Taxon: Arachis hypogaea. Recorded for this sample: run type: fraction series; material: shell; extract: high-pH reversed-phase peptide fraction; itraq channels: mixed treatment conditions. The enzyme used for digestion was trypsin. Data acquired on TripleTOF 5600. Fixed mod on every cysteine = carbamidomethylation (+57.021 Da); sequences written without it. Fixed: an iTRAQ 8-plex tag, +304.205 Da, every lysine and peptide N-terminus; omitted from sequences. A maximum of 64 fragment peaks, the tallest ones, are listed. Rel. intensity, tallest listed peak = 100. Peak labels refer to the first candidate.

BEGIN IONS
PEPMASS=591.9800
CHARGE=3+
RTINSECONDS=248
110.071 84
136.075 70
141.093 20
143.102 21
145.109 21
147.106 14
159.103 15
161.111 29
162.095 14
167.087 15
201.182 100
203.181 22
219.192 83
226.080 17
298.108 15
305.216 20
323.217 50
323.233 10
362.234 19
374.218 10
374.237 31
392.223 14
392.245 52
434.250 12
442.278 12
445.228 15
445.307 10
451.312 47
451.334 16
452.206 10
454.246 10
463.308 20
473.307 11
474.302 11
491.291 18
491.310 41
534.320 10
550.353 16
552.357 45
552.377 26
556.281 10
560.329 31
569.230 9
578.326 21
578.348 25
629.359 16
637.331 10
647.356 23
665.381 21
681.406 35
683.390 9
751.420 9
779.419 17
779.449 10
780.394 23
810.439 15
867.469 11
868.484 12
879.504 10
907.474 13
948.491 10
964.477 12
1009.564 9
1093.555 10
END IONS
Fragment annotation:
y1 +K 451.312
y2 +T 552.357
y3 +E 681.406
y4 +E 810.439
y5 +G 867.469
b1 +S 392.245
b2 +V 491.310
b3 +S 578.348
b4 +S 665.381
b5 +N 779.419
b6 +Q 907.474
b8 +GE 1093.555
b2-H2O 473.307
b3-H2O 560.329
b4-H2O 647.356
a3 550.353
a5 751.420
Candidate peptides:
1. SVSSNQGEETK (confident)
Molecular formula: C59[13C]14H124N20[15N]2O28
Precursor mass error: -10.4 ppm
Share of listed intensity explained: 29%
Measured neutral mass: 1772.918 Da